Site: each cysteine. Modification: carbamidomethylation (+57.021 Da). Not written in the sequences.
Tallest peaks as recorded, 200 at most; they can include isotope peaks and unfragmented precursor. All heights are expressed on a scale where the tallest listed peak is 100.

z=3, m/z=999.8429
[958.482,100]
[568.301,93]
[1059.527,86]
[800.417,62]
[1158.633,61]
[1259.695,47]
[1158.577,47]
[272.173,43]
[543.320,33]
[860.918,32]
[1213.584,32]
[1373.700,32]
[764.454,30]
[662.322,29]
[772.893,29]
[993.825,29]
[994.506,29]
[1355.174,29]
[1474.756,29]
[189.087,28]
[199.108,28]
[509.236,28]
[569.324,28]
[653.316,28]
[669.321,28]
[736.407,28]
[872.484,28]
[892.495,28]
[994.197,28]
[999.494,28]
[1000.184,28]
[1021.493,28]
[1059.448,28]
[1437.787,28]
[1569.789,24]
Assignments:
ion	m/z
internal-ST	189.087
y2	272.173
y5	543.320
b6	568.301
b13-H2O^2+	653.316
b13^2+	662.322
internal-PVQSEQ	669.321
b8	764.454
y15-NH3^2+	772.893
y7	800.417
b17-H2O^2+	860.918
b9	892.495
y9	958.482
parent-H2O^3+	993.825
parent-NH3^3+	994.197
y10	1059.527
y22-NH3^2+	1158.577
y11	1158.633
y12	1259.695
b27-NH3^2+	1355.174
y13	1373.700
y14	1474.756
Rank 1: APEAAKPVQSEQSISTNTVTSAQEATVPR
Est. probability: 90%
Lower-ranked matches: none close
Modifications: none | Formula: C125H209N37O48 | Calculated mass: 2996.5051 Da | Precursor mass error: +0.6 ppm | Intensity explained: 72% | Backbone bonds with an ion: 13 of 28 | Stretches of unproven order: A1-K6, P7-V8, S10-S13, I14-S15, S21-A22, Q23-E24, A25-V27, P28-R29

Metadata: The sample originates from Opisthorchis viverrini. The study characterises the proteome of purified 120k extracellular vesicles secreted by adult Opisthorchis viverrini liver flukes. The vesicles were split by sequential extraction into surface peptides released by trypsin shaving, intravesicular cargo proteins and membrane proteins. Cargo and membrane proteins were each run on a gel and cut into five slices. Vesicles from adult fluke culture medium purified by ultracentrifugation and an iodixanol gradient; trypsin shaving, sonication cargo release, Triton/SDS membrane solubilisation; in-gel digestion (5 slices); Eksigent nanoLC C18, TripleTOF 6600, positive mode, information-dependent acquisition. Protein digestion was performed with trypsin. Acquired on TripleTOF 6600.